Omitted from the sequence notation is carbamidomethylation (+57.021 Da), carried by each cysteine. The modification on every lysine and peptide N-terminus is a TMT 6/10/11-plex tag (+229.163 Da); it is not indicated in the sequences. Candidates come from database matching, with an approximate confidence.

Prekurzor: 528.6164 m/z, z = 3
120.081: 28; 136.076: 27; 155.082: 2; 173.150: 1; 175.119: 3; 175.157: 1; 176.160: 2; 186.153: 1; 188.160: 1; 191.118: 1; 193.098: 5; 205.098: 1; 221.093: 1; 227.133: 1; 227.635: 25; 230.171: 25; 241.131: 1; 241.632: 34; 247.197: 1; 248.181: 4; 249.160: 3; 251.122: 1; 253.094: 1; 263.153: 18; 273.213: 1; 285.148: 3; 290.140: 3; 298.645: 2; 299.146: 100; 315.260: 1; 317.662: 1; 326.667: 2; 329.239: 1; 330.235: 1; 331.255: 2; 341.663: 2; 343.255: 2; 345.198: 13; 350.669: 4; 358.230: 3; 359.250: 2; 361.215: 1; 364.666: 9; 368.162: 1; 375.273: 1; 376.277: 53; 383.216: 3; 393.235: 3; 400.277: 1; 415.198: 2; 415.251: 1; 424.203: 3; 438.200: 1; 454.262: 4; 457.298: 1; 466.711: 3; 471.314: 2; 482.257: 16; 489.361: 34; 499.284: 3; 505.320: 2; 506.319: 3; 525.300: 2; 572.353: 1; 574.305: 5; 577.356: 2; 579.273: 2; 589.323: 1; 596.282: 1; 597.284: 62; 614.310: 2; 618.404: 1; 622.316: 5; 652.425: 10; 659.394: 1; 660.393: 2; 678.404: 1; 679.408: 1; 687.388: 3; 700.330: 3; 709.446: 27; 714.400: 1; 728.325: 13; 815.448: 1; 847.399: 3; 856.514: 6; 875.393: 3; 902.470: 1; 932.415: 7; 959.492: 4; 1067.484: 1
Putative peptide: DHDMFGYIK
Confidence: very high, 99%
Mods: only the fixed ones
Mass error: +3.4 ppm
Explained intensity: 76%
Cleavages seen: 8 of 8
Taxon: Mus musculus
Order not shown by the fragments: none
Identified fragments:
376.28 → y1
489.36 → y2
652.43 → y3
709.45 → y4
856.51 → y5
345.20 → b1
482.26 → b2
241.63 → b2^2
597.28 → b3
299.15 → b3^2
728.33 → b4
364.67 → b4^2
875.39 → b5
438.20 → b5^2
932.42 → b6
466.71 → b6^2
359.25 → y1-17
579.27 → b3-18
290.14 → b3-18^2
454.26 → a2
700.33 → a4
847.40 → a5
193.10 → internal GY-28
205.10 → internal FG
221.09 → internal GY
253.09 → internal HD
368.16 → internal FGY
120.08 → imm F
136.08 → imm Y
230.17 → whole tag

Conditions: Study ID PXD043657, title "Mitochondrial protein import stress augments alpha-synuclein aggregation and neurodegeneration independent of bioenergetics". The sample was prepared from Mus musculus. Experimental condition: material: spinal cord, Triton X-100 insoluble fraction; extract: 0.5% Triton X-100 insoluble fraction. Peptides were generated by digestion with trypsin. The instrument was Orbitrap Fusion Lumos.